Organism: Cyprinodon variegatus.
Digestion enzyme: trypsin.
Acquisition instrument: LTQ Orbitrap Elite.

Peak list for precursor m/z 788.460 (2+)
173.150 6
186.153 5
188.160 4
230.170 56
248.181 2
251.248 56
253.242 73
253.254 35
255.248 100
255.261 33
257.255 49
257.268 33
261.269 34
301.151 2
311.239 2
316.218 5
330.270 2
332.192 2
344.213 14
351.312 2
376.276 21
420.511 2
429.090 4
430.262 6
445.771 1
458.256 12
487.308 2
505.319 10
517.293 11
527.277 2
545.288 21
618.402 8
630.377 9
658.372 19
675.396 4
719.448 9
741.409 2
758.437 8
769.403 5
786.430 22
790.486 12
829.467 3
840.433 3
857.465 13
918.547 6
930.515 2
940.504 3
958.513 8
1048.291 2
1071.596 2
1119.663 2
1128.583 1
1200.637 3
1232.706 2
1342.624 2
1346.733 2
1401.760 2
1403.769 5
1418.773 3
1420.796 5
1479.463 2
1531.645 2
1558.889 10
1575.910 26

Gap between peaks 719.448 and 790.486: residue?
The step is 71.038; alanine (A) has residue mass 71.037 and matches it.

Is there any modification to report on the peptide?
Modified: yes (a TMT 6/10/11-plex tag on the N-terminus and a TMT 6/10/11-plex tag on K10).

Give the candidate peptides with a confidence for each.
[TMT6plex]-NNSLQATLEK[TMT6plex] - near certain, 99%

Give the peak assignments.
230.170 = tag ion; 301.151 = internal QAT; 316.218 = a1+; 344.213 = b1+; 376.276 = y1+; 430.262 = a2+; 458.256 = b2+; 487.308 = y2-H2O+; 505.319 = y2+; 517.293 = a3+; 527.277 = b3-H2O+; 545.288 = b3+; 618.402 = y3+; 630.377 = a4+; 658.372 = b4+; 719.448 = y4+; 758.437 = a5+; 769.403 = b5-NH3+; 786.430 = b5+; 790.486 = y5+; 829.467 = a6+; 840.433 = b6-NH3+; 857.465 = b6+; 918.547 = y6+; 930.515 = a7+; 940.504 = b7-H2O+; 958.513 = b7+; 1071.596 = b8+; 1200.637 = b9+; 1232.706 = y9+; 1575.910 = precursor+

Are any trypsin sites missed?
The peptide contains none.

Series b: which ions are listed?
b1, b2, b3, b4, b5, b6, b7, b8 and b9.

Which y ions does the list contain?
y1, y2, y3, y4, y5, y6 and y9.